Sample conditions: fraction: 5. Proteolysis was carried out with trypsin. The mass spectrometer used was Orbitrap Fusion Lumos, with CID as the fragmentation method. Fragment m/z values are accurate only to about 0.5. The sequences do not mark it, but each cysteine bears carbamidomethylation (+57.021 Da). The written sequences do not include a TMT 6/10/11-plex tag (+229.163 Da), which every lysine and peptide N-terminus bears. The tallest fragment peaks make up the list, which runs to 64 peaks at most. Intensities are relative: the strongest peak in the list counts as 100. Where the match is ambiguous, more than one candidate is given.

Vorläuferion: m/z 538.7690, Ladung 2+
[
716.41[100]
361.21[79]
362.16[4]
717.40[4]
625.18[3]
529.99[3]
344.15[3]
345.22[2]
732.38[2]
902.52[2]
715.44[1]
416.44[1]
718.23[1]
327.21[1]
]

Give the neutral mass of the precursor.
Multiplying (m/z − 1.00728) by 2 gives a neutral mass of 1075.523 Da.

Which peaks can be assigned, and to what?
y_2 at 361.21; y_6 at 732.38; b_1 at 345.22; b_5 at 716.41; b_6 at 902.52; y_2-NH3 at 344.15; p-H2O(2+) at 529.99; y_2+i at 362.16; b_5+i at 717.40

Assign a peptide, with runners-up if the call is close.
DAQGDWR
Reliability: near certain